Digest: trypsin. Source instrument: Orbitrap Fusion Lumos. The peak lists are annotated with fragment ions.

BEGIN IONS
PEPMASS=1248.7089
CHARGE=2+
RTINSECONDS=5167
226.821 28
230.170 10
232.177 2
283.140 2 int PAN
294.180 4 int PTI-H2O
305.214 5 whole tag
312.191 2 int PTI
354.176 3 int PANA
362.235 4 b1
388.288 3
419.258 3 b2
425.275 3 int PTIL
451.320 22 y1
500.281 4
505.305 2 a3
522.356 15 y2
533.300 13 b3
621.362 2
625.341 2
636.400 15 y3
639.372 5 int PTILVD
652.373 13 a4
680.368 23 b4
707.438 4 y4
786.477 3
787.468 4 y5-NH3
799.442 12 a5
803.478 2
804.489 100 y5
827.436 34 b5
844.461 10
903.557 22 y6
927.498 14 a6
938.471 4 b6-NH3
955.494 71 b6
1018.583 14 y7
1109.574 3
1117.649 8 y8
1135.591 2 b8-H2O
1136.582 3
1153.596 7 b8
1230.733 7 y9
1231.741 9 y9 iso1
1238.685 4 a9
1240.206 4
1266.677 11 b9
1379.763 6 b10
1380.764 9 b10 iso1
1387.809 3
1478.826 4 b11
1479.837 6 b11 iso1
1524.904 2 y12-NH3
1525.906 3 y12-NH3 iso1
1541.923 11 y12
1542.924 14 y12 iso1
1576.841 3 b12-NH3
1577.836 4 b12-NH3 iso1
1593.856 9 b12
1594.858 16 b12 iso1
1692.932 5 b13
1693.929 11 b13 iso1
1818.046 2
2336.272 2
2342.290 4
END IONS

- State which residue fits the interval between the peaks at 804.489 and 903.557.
  A gap of 99.068 fits valine (V), residue mass 99.068.

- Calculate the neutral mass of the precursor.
  The neutral mass is 2495.403 Da, from (m/z − 1.00728) × 2.

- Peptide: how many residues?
  It has 18 residues.

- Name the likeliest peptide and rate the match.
  [TMTpro]-GGNFFQPTILVDVPANAK[TMTpro]
Conf.: 99%

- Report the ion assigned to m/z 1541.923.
  At m/z 1541.923 the ion is y12, which denotes the last 12 residues (PTILVDVPANAK), charge 1+.

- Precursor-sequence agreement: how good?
  That is an error of 0.0 ppm, since the calculated m/z is 1248.7089.

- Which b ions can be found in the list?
  b1, b2, b3, b4, b5, b6, b8, b9, b10, b11, b12 and b13.

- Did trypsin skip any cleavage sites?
  None.